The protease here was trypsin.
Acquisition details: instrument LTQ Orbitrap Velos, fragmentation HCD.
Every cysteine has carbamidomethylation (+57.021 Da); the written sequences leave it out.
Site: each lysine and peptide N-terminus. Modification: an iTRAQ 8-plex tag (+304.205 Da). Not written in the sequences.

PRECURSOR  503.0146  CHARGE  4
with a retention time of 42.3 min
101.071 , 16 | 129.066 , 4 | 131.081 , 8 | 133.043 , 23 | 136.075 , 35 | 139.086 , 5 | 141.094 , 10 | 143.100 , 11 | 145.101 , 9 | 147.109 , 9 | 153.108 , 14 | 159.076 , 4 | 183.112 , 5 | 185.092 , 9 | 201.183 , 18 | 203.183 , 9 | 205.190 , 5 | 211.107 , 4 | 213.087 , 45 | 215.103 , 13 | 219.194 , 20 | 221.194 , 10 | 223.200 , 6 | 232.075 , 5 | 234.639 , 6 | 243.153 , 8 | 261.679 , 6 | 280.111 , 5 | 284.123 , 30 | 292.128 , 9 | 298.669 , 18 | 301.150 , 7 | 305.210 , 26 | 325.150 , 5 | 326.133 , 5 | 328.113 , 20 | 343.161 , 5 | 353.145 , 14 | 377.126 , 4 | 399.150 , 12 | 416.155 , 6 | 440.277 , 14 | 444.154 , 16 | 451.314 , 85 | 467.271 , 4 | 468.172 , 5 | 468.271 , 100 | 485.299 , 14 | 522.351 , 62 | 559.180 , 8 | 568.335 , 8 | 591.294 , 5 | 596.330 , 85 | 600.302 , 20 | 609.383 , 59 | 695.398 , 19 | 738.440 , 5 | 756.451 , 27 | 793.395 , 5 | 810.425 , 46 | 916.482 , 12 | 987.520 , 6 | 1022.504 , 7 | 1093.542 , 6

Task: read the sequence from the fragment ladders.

The precursor appears at m/z 503.0146 with charge 4+; its neutral mass is 2008.029 Da.

The y-ion series, read from the C-terminus, with a start of 19.018 (water plus a proton):
y1 451.314: +432.296 = K(+304.21)
y2 522.351: +71.037 = A
y3 609.383: +87.032 = S
y4 756.451: +147.068 = F
y5 916.482: +160.031 = C(+57.02)
y6 987.520: +71.038 = A
From the last y ion to the whole peptide (MH+): 1021.52 = a gap, not read here

b series, N-terminal residue first, counted from a proton (1.007):
b1 468.271: +467.264 = Y with the terminal +304.21
b2 596.330: +128.059 = Q
b3 695.398: +99.068 = V
b4 810.425: +115.027 = D
b6 1022.504: +212.079 = a gap that may be D + P (this step gives no order)
b7 1093.542: +71.038 = A

Sequence with mass gaps: YQVD<gap 212.079>ACFSAK.

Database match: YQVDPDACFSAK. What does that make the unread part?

- PD: calculated 212.080, observed 212.079
Calculated mass 2008.019 Da; observed 2008.029 Da.

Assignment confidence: probable
Peak identities: 468.271 is b1; 596.330 is b2; 451.314 is y1; 522.351 is y2; 609.383 is y3; 810.425 is b4; 213.087 is internal DP; 136.075 is Y immonium; 284.123 is internal PDA; 756.451 is y4; 305.210 is intact tag; 133.043 is C(cam) immonium; 600.302 is y8++; 328.113 is internal DPD; 695.398 is b3; 101.071 is Q immonium; 444.154 is internal PDAC; 440.277 is a1; 215.103 is internal VD; 399.150 is internal DPDA; 916.482 is y5; 185.092 is internal DP-CO; 131.081 is internal SA-CO; 568.335 is a2; 1022.504 is b6; 261.679 is y2++; 1093.542 is b7; 987.520 is y6; 738.440 is y4-H2O; 343.161 is internal QVD; 793.395 is b4-NH3; 591.294 is y8-H2O++; 232.075 is internal AC; 159.076 is internal SA